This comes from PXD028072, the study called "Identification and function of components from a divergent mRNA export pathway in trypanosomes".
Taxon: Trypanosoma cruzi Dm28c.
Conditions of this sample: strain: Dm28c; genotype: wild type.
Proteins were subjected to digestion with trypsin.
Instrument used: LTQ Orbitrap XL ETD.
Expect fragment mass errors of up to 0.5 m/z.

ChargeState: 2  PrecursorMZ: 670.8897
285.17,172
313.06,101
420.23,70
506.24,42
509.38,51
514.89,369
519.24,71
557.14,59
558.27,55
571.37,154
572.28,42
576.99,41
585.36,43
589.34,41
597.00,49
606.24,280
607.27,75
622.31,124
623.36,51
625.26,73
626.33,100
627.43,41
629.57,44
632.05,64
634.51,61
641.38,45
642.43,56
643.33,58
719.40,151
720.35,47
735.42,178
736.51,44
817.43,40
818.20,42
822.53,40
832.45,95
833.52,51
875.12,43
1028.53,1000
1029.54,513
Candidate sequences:
- AGAIPVLLSVMNR 99%
Molecular formula: C59H105N17O16S; Theoretical neutral mass: 1339.7646 Da; Mass error: +0.2 ppm; Share of listed intensity explained: 80%; Bonds covered: 7 of 12; Measured neutral mass: 1339.765 Da
What each peak is:
- 420.23: y(3)
- 519.24: y(4)
- 606.24: y(5)
- 719.40: y(6)
- 832.45: y(7)
- 1028.53: y(9)
- 514.89: y(9)(2+)
- 571.37: y(10)(2+)
- 313.06: b(4)
- 509.38: b(6)
- 622.31: b(7)
- 735.42: b(8)
- 822.53: b(9)
- 626.33: y(12)-H2O(2+)
- 285.17: a(4)
- 607.27: y(5)+i
- 623.36: b(7)+i
- 720.35: y(6)+i
- 736.51: b(8)+i
- 833.52: y(7)+i
- 1029.54: y(9)+i